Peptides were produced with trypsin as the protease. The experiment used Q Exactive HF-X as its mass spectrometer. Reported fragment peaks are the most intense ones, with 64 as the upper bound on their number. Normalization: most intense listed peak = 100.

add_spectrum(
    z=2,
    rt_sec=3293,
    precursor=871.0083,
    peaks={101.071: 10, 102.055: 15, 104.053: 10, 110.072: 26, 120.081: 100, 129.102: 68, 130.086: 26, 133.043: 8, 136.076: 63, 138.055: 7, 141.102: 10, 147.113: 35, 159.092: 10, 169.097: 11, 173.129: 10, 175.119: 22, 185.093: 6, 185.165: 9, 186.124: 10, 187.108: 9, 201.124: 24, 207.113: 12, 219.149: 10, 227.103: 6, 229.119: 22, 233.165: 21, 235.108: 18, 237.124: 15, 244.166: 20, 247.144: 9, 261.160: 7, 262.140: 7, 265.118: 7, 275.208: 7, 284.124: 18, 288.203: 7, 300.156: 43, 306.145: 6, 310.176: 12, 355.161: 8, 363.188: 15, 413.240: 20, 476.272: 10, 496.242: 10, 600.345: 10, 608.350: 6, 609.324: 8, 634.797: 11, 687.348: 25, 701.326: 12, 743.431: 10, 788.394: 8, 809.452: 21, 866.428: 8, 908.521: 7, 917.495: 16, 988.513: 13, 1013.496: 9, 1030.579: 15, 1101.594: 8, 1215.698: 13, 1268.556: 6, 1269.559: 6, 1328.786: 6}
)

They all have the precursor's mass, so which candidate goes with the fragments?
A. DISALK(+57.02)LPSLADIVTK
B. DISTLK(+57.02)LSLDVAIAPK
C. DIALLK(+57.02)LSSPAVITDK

DIALLK(+57.02)LSSPAVITDK, labeled C. A count of matched b and y ions gives 2 for A, 3 for B and 13 for C.

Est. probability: 90%
Marked peaks: {"y(1)-H2O": 129.102, "b(3)": 300.156, "y(1)": 147.113, "y(1)-NH3": 130.086, "a(2)": 201.124, "b(2)": 229.119, "b(4)": 413.240, "y(9)": 917.495, "y(3)": 363.188, "y(10)": 1030.579, "y(11)": 1215.698, "y(4)": 476.272, "y(7)": 743.431, "y(2)": 262.140, "y(12)": 1328.786, "y(11)++": 608.350}